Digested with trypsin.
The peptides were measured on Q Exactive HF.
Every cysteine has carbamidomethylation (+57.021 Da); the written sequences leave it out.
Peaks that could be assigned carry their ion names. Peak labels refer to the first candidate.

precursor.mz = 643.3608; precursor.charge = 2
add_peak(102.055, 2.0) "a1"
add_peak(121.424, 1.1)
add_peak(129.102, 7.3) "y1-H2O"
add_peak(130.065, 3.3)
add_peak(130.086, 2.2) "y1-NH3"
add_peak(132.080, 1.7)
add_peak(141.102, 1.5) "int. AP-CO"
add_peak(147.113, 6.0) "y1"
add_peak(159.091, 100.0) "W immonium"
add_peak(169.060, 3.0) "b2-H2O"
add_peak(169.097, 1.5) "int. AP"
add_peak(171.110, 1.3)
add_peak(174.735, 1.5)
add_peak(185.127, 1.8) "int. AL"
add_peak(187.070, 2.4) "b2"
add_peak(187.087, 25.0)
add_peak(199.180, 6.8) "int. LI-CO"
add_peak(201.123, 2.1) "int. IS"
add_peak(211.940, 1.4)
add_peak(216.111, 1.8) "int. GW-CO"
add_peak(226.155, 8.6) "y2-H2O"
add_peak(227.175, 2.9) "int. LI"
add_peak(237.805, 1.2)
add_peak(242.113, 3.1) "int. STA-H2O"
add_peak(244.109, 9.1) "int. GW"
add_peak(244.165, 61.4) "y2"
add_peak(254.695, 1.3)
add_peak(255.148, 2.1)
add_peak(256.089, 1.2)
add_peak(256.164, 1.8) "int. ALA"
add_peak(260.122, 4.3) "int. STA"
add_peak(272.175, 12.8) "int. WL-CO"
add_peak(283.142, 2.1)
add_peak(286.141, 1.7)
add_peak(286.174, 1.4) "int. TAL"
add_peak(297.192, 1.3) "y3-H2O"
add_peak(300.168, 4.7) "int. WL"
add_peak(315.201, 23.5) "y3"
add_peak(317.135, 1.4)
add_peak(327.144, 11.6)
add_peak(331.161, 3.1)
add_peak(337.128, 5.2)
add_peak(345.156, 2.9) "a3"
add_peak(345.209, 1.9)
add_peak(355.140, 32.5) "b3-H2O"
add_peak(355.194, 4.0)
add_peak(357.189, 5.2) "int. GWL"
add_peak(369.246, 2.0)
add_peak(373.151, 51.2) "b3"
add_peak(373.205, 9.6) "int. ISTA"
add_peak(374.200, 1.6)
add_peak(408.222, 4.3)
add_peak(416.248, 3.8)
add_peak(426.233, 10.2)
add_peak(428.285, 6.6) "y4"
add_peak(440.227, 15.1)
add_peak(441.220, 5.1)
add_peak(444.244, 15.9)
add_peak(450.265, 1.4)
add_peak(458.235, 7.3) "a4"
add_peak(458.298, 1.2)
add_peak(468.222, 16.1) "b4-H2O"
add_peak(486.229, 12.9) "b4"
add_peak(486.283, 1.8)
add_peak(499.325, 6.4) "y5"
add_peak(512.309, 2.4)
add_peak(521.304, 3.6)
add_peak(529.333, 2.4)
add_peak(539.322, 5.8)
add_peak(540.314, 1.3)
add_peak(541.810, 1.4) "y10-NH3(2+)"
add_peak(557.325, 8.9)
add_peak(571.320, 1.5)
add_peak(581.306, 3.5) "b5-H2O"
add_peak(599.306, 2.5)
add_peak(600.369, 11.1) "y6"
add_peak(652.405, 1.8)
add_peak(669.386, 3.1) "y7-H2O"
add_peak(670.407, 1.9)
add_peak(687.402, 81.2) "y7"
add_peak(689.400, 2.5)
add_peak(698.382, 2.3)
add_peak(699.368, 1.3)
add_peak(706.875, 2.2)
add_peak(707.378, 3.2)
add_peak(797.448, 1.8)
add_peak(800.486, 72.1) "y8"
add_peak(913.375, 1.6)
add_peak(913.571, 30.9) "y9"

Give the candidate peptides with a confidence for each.
EGWLISTALAPK (firm)

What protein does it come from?
Spore peptidoglycan hydrolase (BATR1942_18690, A0ABN3ZFU9), residues 236 to 247.